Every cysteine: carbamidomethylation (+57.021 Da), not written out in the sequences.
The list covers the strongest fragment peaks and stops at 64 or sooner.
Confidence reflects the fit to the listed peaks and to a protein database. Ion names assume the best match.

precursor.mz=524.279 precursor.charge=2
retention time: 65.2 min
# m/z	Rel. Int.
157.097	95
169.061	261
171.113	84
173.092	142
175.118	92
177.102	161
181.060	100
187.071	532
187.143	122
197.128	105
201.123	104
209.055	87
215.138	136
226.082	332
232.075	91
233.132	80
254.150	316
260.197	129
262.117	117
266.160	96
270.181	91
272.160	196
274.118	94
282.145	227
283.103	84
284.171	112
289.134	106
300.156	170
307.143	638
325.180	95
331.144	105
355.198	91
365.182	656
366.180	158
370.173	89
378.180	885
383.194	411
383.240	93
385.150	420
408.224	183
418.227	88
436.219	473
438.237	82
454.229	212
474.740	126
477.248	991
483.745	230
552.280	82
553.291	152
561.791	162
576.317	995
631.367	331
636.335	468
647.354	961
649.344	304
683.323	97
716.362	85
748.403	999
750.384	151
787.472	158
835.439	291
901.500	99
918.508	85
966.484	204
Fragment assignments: b2-18 = 169.06, internal GL = 171.11, internal TA = 173.09, b2 = 187.07, internal LT-28 = 187.14, internal LT-18 = 197.13, internal LT = 215.14, internal AC = 232.08, internal AVV = 270.18, a3 = 272.16, b3-18 = 282.15, y2-18 = 289.13, b3 = 300.16, y2 = 307.14, internal VAC = 331.14, y3 = 378.18, b4-18 = 383.19, b5-18 = 454.23, y4 = 477.25, y5 = 576.32, y6 = 647.35, y7 = 748.40, y9 = 918.51
Putative IDs:
* EGLTAVVACK, probability 0.99
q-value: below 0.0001 | From protein: Type 2 topoisomerase subunit B (gyrB, O67137) | Position in protein: 322-331 | Observed mass: 1046.543 Da

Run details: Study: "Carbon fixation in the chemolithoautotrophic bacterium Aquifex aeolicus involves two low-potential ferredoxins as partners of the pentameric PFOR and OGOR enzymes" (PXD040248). Sample species: Aquifex aeolicus. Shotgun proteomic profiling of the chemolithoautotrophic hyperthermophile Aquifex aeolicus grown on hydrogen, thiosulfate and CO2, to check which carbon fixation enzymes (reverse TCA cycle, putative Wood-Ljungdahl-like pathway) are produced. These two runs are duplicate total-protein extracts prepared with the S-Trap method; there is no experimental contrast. Experimental condition: strain: VF5; material: cells; medium: SME mineral medium with thiosulfate under H2/CO2; time: late exponential phase; extract: total protein extract (5% SDS), S-Trap digestion. The protease here was trypsin. Mass spectrometer Q Exactive, fragmentation HCD.